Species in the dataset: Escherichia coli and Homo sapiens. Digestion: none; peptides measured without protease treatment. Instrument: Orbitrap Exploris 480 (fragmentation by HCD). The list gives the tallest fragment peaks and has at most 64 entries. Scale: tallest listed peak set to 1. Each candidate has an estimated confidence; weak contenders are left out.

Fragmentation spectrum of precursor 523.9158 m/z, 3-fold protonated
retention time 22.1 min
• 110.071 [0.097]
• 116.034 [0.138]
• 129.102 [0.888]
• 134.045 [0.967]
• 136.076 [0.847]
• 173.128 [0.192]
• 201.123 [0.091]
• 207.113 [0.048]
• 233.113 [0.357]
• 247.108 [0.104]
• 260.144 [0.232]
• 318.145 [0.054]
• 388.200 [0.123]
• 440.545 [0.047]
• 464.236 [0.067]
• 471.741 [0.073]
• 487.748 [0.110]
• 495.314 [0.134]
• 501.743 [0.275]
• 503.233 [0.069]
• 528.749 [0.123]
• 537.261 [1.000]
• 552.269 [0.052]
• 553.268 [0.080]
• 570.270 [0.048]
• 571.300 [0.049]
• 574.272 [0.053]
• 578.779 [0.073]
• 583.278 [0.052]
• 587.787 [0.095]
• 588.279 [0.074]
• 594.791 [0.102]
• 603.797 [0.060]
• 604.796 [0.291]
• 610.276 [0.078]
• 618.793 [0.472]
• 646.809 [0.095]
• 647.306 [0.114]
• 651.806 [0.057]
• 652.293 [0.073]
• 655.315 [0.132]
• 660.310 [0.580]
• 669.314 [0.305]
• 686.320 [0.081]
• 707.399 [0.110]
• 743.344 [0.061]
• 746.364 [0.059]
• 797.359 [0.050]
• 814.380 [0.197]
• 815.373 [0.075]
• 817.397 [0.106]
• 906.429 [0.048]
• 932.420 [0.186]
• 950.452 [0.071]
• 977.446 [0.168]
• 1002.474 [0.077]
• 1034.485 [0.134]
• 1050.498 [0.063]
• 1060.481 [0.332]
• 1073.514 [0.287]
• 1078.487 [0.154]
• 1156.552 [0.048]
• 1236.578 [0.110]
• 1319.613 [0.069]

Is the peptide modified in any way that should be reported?
No, none to report.

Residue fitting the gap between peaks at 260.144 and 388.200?
Gap 128.056: glutamine (Q), residue mass 128.059.

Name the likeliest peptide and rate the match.
MKQDASRNAAYTVD
Conf.: almost certain
Close rivals: nothing close

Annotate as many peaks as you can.
537.26,b10²⁺
134.05,y1
136.08,imm. Y
660.31,b12-H2O²⁺
618.79,b11²⁺
233.11,y2
669.31,b12²⁺
1073.51,b10
501.74,b9²⁺
260.14,b2
173.13,internal TV-CO
116.03,y1-H2O
388.20,b3
528.75,b10-NH3²⁺
1236.58,b11
817.40,b7
201.12,internal TV
610.28,b11-NH3²⁺
1002.47,b9
1319.61,b12-H2O
503.23,b4

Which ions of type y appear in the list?
y1 and y2.

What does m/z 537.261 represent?
The identity of the m/z 537.261 peak is b10²⁺: the first 10 residues (MKQDASRNAA), charge 2+.